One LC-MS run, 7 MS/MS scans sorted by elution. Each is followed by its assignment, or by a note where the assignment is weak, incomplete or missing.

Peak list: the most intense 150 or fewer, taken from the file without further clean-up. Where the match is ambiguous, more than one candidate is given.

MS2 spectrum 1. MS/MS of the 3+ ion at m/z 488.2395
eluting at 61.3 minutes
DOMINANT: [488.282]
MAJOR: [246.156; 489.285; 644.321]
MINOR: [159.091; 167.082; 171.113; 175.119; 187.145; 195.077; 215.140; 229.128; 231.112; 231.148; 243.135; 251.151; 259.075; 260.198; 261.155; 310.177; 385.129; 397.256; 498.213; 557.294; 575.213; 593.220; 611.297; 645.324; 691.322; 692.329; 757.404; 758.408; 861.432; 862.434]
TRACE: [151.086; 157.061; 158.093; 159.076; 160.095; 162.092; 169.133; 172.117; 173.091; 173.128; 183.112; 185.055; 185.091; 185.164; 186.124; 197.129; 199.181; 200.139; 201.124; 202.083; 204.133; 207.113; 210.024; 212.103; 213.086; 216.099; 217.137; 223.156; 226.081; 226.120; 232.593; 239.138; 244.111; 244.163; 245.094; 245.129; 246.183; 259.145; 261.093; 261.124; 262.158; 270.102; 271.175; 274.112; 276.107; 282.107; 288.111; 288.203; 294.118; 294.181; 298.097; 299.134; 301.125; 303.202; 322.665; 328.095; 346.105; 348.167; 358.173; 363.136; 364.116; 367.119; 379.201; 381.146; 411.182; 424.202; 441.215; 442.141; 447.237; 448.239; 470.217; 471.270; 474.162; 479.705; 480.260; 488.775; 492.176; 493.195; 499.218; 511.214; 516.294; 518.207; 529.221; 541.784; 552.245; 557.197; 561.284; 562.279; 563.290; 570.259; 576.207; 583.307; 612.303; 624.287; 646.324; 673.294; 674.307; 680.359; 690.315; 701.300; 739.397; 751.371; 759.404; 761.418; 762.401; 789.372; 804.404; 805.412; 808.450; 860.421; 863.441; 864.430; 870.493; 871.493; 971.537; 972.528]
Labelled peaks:
- 213.086: b2-CH4SO
- 259.075: b2-H2O
- 260.198: y2
- 322.665: y5(2+)
- 346.105: b3-H2O
- 364.116: b3
- 367.119: SC(cam)H-H2O internal
- 379.201: y6(2+)
- 385.129: SC(cam)H internal
- 397.256: y3
- 411.182: C(cam)HL internal
- 474.162: b4-H2O
- 492.176: b4
- 498.213: LSC(cam)H internal
- 499.218: LSC(cam)H internal M+1
- 541.784: y9-NH3(2+)
- 557.294: y4
- 575.213: b5-H2O
- 576.207: b5-NH3
- 593.220: b5
- 644.321: y5
- 645.324: y5 M+1
- 646.324: y5 M+2
- 739.397: y6-H2O
- 757.404: y6
- 758.408: y6 M+1
- 870.493: y7
- 871.493: y7 M+1
- 971.537: y8
Proposed sequence: (ac)-M(ox)SSQTLLSC(cam)HLK [fairly high]
Modified residues: acetylation on the N-terminus, oxidation on M1 and carbamidomethylation on C9; Elemental formula: C60H103N17O21S2; Error: +0.7 ppm; Bond coverage: 8 of 11; Taxon: Bombyx mori; Residues the ladder does not order: M1-S3, L11-K12

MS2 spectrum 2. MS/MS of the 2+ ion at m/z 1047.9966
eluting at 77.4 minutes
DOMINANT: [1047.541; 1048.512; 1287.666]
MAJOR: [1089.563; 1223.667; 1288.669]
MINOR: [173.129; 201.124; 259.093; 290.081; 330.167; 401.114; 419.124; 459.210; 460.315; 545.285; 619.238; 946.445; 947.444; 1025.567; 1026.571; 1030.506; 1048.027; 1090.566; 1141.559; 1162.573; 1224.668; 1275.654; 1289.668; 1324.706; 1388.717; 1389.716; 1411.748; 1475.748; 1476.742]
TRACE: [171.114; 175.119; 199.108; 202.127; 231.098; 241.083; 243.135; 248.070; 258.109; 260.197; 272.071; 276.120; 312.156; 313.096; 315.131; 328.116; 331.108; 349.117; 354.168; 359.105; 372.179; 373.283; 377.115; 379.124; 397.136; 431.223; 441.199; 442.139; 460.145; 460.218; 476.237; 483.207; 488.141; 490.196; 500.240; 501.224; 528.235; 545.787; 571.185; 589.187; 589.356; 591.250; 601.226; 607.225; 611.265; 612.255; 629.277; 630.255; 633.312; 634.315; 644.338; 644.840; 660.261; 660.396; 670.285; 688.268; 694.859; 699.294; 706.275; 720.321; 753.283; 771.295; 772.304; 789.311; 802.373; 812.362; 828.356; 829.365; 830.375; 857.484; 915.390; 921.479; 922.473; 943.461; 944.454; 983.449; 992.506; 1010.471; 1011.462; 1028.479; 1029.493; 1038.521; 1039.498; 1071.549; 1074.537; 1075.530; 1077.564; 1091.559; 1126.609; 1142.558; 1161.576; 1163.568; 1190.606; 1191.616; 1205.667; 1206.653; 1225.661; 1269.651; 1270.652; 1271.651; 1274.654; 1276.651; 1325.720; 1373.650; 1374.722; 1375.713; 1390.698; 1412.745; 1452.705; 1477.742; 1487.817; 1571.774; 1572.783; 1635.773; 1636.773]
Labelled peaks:
- 171.114: TP-CO internal
- 173.129: a2
- 199.108: TP internal
- 201.124: b2
- 202.127: b2 M+1
- 231.098: EE-CO internal
- 241.083: EE-H2O internal
- 243.135: LE internal
- 248.070: C(cam)S internal
- 259.093: EE internal
- 260.197: y2
- 272.071: EC(cam)-H2O internal
- 290.081: EC(cam) internal
- 312.156: b3-H2O
- 330.167: b3
- 331.108: C(cam)ST-H2O internal
- 349.117: C(cam)ST internal
- 354.168: LEE-H2O internal
- 359.105: EC(cam)S-H2O internal
- 372.179: LEE internal
- 373.283: y3
- 377.115: EC(cam)S internal
- 401.114: EEC(cam)-H2O internal
- 419.124: EEC(cam) internal
- 441.199: b4-H2O
- 459.210: b4
- 460.218: b4 M+1
- 460.315: y4
- 545.285: y10(2+)
- 545.787: y10(2+) M+1
- 589.356: y5
- 591.250: a5
- 601.226: b5-H2O
- 619.238: b5
- 630.255: PANM(ox)AE internal
- 644.338: y12(2+)
- 644.840: y12(2+) M+1
- 660.396: y6
- 688.268: b6-H2O
- 694.859: y13(2+)
- 706.275: b6
- 789.311: b7-H2O
- 921.479: y8
- 992.506: y9
- 1025.567: y10-CH4SO
- 1026.571: y10-CH4SO M+1
- 1071.549: y10-H2O
- 1089.563: y10
- 1090.566: y10 M+1
- 1126.609: y11-CH4SO
- 1190.606: y11
- 1191.616: y11 M+1
- 1223.667: y12-CH4SO
- 1224.668: y12-CH4SO M+1
- 1225.661: y12-CH4SO M+2
- 1269.651: y12-H2O
- 1270.652: y12-H2O M+1
- 1271.651: y12-H2O M+2
- 1287.666: y12
- 1288.669: y12 M+1
- 1289.668: y12 M+2
- 1324.706: y13-CH4SO
- 1325.720: y13-CH4SO M+1
- 1388.717: y13
- 1389.716: y13 M+1
- 1411.748: y14-CH4SO
- 1412.745: y14-CH4SO M+1
- 1475.748: y14
- 1476.742: y14 M+1
- 1477.742: y14 M+2
- 1571.774: y15-CH4SO
- 1572.783: y15-CH4SO M+1
- 1635.773: y15
- 1636.773: y15 M+1
Proposed sequence: SLEEC(cam)STPTPANM(ox)AESLIK with an M+1 precursor [high]
Modified residues: carbamidomethylation on C5 and oxidation on M13; Elemental formula: C86H144N22O34S2; Bond coverage: 15 of 18; Taxon: Bombyx mori; Residues the ladder does not order: S1-L2, N12-M13, I18-K19

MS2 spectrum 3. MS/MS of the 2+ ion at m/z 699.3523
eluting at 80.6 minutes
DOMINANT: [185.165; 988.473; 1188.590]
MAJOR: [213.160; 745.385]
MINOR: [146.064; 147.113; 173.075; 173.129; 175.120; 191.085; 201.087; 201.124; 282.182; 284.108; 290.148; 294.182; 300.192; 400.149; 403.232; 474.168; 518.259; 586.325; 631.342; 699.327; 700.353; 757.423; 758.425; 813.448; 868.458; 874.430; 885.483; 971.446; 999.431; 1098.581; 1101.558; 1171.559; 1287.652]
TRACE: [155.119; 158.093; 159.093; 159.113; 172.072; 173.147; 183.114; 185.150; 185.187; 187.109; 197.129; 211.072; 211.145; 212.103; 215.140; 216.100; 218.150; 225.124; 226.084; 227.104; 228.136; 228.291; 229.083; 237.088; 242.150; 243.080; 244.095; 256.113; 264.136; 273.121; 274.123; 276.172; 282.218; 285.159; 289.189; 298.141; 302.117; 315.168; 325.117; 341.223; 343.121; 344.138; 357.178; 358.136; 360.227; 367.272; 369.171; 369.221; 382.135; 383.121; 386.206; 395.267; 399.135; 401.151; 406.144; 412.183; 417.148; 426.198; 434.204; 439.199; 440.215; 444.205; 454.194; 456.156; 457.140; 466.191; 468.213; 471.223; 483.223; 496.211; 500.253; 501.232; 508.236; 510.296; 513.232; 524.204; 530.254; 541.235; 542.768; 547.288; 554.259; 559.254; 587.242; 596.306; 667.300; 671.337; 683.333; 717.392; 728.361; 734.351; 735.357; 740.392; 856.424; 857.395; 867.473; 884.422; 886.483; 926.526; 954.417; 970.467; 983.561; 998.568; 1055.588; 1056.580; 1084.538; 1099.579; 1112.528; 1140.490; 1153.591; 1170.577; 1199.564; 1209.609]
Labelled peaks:
- 158.093: y1-NH3
- 175.120: y1
- 201.087: a2
- 211.072: b2-H2O
- 229.083: b2
- 273.121: y2-NH3
- 290.148: y2
- 325.117: b3-H2O
- 382.135: b4-H2O
- 383.121: b4-NH3
- 400.149: b4
- 401.151: b4 M+1
- 434.204: y4
- 496.211: b5-NH3
- 513.232: b5
- 530.254: y5-NH3
- 547.288: y5
- 740.392: y7-NH3
- 757.423: y7
- 758.425: y7 M+1
- 867.473: y8-H2O
- 868.458: y8-NH3
- 885.483: y8
- 886.483: y8 M+1
- 998.568: y9
- 1055.588: y10
Proposed sequence: (ac)-DANGIQPLIGSDR [very low]

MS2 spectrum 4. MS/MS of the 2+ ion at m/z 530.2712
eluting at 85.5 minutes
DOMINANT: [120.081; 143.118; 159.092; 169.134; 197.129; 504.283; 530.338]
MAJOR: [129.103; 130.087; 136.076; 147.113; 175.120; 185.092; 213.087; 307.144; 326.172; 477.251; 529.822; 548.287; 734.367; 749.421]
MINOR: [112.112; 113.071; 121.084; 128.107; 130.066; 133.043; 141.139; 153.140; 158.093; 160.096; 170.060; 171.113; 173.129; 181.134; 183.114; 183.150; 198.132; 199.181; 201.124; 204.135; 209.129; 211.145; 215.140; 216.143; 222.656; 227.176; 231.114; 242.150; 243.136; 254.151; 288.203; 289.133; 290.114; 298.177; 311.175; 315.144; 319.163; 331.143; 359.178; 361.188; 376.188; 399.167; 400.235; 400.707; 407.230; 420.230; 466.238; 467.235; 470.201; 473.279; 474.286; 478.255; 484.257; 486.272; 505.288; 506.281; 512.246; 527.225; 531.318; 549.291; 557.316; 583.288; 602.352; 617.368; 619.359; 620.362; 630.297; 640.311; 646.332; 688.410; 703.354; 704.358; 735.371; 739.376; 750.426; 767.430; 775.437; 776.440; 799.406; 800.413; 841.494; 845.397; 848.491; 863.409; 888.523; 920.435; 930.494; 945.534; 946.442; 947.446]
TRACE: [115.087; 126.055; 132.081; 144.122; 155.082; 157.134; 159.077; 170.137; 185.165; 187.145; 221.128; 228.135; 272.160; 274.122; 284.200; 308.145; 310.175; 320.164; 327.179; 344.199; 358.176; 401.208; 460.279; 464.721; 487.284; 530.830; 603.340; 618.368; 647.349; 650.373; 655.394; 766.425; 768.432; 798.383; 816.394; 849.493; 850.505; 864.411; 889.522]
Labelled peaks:
- 112.112: a1
- 129.103: y1-H2O
- 130.087: y1-NH3
- 133.043: imm C(cam)
- 147.113: y1
- 159.092: imm W
- 160.096: imm W M+1
- 169.134: a2
- 170.137: a2 M+1
- 197.129: b2
- 198.132: b2 M+1
- 242.150: AGL internal
- 289.133: y2-H2O
- 298.177: a3
- 307.144: y2
- 308.145: y2 M+1
- 315.144: WAG internal
- 326.172: b3
- 327.179: b3 M+1
- 331.143: GLC(cam) internal
- 359.178: y6-NH3(2+)
- 420.230: y3
- 477.251: y4
- 478.255: y4 M+1
- 548.287: y5
- 549.291: y5 M+1
- 583.288: b5
- 640.311: b6
- 734.367: y6
- 735.371: y6 M+1
- 845.397: y7-H2O
- 863.409: y7
- 864.411: y7 M+1
- 920.435: y8
Proposed sequence: (+26)-LGEWAGLC(cam)K [fairly high]
Modified residues: an acetaldehyde adduct on the N-terminus and carbamidomethylation on C8; Error: +5.6 ppm; Bond coverage: 8 of 8; Taxon: Bombyx mori; Residues the ladder does not order: none

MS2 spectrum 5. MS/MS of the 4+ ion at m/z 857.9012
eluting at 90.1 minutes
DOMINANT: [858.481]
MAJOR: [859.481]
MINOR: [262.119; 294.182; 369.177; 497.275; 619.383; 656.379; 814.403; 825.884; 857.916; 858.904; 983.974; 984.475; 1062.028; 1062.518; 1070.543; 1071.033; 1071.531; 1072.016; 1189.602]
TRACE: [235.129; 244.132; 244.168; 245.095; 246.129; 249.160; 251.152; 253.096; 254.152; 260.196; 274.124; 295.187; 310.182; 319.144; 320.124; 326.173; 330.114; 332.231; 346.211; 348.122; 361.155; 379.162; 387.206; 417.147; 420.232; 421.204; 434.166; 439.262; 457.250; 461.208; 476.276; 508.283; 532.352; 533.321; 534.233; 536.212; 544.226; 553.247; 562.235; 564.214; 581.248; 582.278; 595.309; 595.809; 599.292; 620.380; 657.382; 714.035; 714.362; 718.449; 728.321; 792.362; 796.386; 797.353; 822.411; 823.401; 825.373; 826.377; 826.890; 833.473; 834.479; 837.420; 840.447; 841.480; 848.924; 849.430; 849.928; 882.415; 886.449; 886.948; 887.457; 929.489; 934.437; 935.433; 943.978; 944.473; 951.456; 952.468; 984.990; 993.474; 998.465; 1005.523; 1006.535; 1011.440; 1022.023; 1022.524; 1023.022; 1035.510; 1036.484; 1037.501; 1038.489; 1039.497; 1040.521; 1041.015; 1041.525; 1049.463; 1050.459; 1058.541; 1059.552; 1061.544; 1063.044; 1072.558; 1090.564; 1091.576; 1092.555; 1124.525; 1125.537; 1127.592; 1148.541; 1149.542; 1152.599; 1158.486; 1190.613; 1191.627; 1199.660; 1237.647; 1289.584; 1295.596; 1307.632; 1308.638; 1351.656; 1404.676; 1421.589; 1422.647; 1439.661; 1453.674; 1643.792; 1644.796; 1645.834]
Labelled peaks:
- 245.095: b2-NH3
- 254.152: PGV internal
- 262.119: b2
- 319.144: b3
- 320.124: FGD internal
- 332.231: y2
- 361.155: SC(cam)L internal
- 369.177: PGVD internal
- 417.147: b4-NH3
- 434.166: b4
- 497.275: PGVDK internal
- 532.352: y4
- 553.247: a5
- 564.214: b5-NH3
- 581.248: b5
- 595.309: y11(2+)
- 595.809: y11(2+) M+1
- 619.383: y5
- 714.035: y20(3+)
- 718.449: y6
- 728.321: b6
- 822.411: y15(2+)
- 833.473: y7
- 834.479: y7 M+1
- 886.449: y16(2+)
- 886.948: y16(2+) M+1
- 887.457: y16(2+) M+2
- 943.978: y17(2+)
- 944.473: y17(2+) M+1
- 984.990: y18-NH3(2+)
- 993.474: y18(2+)
- 1005.523: y9
- 1006.535: y9 M+1
- 1022.023: y19(2+)
- 1022.524: y19(2+) M+1
- 1023.022: y19(2+) M+2
- 1037.501: y29(3+)
- 1061.544: y20-H2O(2+)
- 1062.028: y20-NH3(2+)
- 1070.543: y20(2+)
- 1092.555: y10
- 1189.602: y11
- 1190.613: y11 M+1
- 1307.632: y25(2+)
- 1643.792: y15
- 1644.796: y15 M+1
Proposed sequence: NFGDFFSGGSC(cam)LPGVDKPENNPSGDDVSSLK(cam)K [medium]; NFGDFFSGGSC(cam)LPGVDKPENNPSGDDVSSLKK(cam) [very low]
Positional isomers that this scan does not fully resolve.

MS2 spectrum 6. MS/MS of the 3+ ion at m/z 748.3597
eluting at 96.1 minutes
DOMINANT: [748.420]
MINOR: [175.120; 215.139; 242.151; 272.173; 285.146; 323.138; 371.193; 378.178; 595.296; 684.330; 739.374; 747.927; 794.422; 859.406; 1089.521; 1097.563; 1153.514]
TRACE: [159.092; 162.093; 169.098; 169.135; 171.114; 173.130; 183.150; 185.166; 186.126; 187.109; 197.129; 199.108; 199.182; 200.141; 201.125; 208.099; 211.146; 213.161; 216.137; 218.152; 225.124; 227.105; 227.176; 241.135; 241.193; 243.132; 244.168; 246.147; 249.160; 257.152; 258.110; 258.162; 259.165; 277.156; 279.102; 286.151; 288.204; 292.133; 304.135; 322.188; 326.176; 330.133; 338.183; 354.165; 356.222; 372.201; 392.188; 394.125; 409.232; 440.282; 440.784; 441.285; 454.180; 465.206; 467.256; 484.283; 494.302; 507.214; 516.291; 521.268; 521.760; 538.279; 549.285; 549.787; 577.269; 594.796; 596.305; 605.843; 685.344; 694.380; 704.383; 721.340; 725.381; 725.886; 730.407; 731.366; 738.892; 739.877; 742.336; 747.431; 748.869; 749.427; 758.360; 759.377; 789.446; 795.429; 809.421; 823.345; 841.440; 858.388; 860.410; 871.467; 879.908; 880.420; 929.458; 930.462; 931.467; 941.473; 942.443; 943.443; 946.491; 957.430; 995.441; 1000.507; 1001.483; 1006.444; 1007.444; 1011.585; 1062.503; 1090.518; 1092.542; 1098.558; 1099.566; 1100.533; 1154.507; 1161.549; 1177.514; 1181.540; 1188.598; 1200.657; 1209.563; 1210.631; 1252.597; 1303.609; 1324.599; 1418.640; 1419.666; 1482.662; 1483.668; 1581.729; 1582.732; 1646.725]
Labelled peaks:
- 175.120: y1
- 225.124: b2-NH3
- 242.151: b2
- 272.173: y2
- 330.133: DDV internal
- 354.165: b3-NH3
- 356.222: EIL internal
- 371.193: b3
- 372.201: b3 M+1
- 394.125: YDD internal
- 409.232: y3
- 467.256: b4-NH3
- 484.283: b4
- 507.214: LYDD internal
- 538.279: y4
- 595.296: y5
- 758.360: y6
- 859.406: y7
- 860.410: y7 M+1
- 942.443: y8-CH4SO
- 943.443: y8-CH4SO M+1
- 1006.444: y8
- 1007.444: y8 M+1
- 1089.521: y9-CH4SO
- 1090.518: y9-CH4SO M+1
- 1153.514: y9
- 1154.507: y9 M+1
- 1303.609: y11-CH4SO
- 1418.640: y12-CH4SO
Proposed sequence: LQEILYDDVFM(ox)TYGEHPR with an M+1 precursor [high]
Modified residues: oxidation on M11; Elemental formula: C101H148N24O32S; Bond coverage: 12 of 17; Taxon: Bombyx mori; Residues the ladder does not order: L1-Q2, L5-V9

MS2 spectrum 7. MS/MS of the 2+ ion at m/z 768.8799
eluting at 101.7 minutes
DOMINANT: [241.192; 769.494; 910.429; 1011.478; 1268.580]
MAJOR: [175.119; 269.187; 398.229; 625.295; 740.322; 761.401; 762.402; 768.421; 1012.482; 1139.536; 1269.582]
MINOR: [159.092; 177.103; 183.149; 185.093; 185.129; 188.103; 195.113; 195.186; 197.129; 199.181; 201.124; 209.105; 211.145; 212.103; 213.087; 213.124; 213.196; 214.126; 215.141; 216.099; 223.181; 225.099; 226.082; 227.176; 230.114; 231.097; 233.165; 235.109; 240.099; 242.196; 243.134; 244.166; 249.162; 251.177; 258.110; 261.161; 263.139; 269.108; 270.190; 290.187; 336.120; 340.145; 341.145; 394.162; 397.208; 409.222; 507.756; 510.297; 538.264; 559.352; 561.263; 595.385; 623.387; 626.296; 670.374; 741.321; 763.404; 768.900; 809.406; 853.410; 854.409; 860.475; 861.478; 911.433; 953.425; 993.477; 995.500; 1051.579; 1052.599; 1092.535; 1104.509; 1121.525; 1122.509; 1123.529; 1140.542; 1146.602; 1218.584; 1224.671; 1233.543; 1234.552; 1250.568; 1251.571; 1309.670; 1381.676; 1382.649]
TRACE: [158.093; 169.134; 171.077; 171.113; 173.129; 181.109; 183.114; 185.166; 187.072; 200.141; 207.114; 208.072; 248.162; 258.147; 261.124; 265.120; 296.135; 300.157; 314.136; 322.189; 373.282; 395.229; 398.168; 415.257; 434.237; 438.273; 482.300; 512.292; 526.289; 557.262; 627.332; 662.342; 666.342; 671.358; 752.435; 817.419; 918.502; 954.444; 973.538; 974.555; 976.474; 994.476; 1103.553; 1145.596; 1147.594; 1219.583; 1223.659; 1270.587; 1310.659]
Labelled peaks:
- 158.093: y1-NH3
- 171.113: GL internal
- 175.119: y1
- 207.114: SF-CO internal
- 212.103: QT-H2O internal
- 215.141: LE-CO internal
- 230.114: QT internal
- 235.109: SF internal
- 240.099: EQ-H2O internal
- 241.192: a2
- 242.196: a2 M+1
- 243.134: LE internal
- 251.177: b2-H2O
- 258.110: EQ internal
- 269.187: b2
- 270.190: b2 M+1
- 322.189: y2
- 398.229: b3
- 409.222: y3
- 526.289: b4
- 538.264: y4
- 561.263: y10-H2O(2+)
- 625.295: y5
- 626.296: y5 M+1
- 627.332: b5
- 666.342: b6-H2O
- 740.322: y6
- 741.321: y6 M+1
- 853.410: y7
- 854.409: y7 M+1
- 910.429: y8
- 911.433: y8 M+1
- 1011.478: y9
- 1012.482: y9 M+1
- 1121.525: y10-H2O
- 1122.509: y10-NH3
- 1139.536: y10
- 1140.542: y10 M+1
- 1250.568: y11-H2O
- 1251.571: y11-H2O M+1
- 1268.580: y11
- 1269.582: y11 M+1
- 1270.587: y11 M+2
- 1381.676: y12
Proposed sequence: (ac)-ILEQTGLDSESFR [medium]

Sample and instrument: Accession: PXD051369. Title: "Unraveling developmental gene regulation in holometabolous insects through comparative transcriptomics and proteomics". Derived from Bombyx mori. Recorded for this sample: material: whole animal; time: pupa, day 3 post-pupation; stage: pupa. Protein cleavage by trypsin. Mass spectrometer Orbitrap Exploris 480, fragmentation HCD.